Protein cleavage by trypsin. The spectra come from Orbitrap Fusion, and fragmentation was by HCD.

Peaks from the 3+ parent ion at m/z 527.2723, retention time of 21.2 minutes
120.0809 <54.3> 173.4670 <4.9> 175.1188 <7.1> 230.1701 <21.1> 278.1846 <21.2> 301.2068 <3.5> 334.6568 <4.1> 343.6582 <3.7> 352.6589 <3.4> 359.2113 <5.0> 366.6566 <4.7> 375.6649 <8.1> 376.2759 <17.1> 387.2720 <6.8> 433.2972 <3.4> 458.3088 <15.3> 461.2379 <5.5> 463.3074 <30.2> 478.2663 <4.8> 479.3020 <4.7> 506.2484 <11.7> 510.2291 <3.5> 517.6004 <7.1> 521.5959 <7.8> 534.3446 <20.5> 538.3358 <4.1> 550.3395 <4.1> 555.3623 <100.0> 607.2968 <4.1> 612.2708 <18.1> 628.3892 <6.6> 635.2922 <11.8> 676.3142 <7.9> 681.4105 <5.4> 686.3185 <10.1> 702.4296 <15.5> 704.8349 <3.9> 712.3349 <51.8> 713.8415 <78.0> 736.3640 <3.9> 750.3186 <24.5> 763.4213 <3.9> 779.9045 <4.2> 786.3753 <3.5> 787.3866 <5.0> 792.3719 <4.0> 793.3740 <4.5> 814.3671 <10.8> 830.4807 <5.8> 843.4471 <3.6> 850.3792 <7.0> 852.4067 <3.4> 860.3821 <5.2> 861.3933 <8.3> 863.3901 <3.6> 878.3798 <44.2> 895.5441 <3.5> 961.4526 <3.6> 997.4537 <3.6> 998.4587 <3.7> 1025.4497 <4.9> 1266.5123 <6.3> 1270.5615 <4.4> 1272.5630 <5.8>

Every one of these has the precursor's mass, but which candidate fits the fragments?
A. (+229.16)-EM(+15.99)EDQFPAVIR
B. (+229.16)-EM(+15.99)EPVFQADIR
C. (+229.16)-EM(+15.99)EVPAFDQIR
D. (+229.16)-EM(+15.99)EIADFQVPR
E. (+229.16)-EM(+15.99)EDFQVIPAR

Answer: A, (+229.16)-EM(+15.99)EDQFPAVIR.

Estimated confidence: 99%
Marked peaks: 120.08 immonium F, 175.12 y1, 230.17 whole tag, 278.18 y5²⁺, 359.21 b1, 387.27 y3, 458.31 y4, 506.25 b2, 521.60 p-NH3³⁺, 538.34 y5-NH3, 555.36 y5, 607.30 a3, 635.29 b3, 686.32 b4-CH4SO, 702.43 y6, 750.32 b4, 850.38 a5, 878.38 b5, 961.45 b6-CH4SO, 997.45 a6, 998.46 a6 13C, 1025.45 b6